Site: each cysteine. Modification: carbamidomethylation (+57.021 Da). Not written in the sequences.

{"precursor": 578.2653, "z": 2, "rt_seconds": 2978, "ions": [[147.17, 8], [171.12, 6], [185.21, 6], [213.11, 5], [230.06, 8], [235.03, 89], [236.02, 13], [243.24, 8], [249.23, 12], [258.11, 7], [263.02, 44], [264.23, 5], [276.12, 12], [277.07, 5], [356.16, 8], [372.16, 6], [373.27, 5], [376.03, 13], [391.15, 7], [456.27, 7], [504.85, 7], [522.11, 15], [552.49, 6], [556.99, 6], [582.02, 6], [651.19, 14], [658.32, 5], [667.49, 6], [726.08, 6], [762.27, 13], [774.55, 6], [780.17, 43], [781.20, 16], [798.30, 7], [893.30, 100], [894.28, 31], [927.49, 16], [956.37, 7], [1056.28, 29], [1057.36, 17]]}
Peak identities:
y1 147.17
a2 235.03
y2-H2O 258.11
b2 263.02
y2 276.12
b3 376.03
y3 391.15
y4 522.11
y5 651.19
y6-H2O 762.27
y6 780.17
y6 isotope 781.20
y7 893.30
y7 isotope 894.28
y8 1056.28
y8 isotope 1057.36
Leading candidate: VYLEEMDEK - firm, 99%
Modified residues: none
Calculated monoisotopic mass: 1154.5165 Da
Mass error: -0.4 ppm
Bonds covered: 8 of 8
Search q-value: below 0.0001
Protein: Bifunctional protein PyrR (pyrR, D6GS91)
Taxon: Filifactor alocis
Precursor neutral mass: 1154.516 Da
Residues the ladder does not order: none

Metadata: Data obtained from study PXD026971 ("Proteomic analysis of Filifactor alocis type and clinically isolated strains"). The sample analysed here came from Filifactor alocis. Plate-grown cells (FAA, anaerobic, 3 days) suspended in PBS, digested with PreOmics iST kit; nano-LC C18 (EASY-Spray) 110 min gradient, Orbitrap Fusion DDA, HCD ion trap MS/MS; pooled reference sample for Progenesis label-free quantification. Sample details: material: cells; medium: fastidious anaerobe agar; time: 3 days; extract: tryptic digest (PreOmics iST). Enzyme: trypsin. Instrument: Orbitrap Fusion (fragmentation by HCD). Low-resolution MS/MS; allow 0.5 m/z on fragment masses.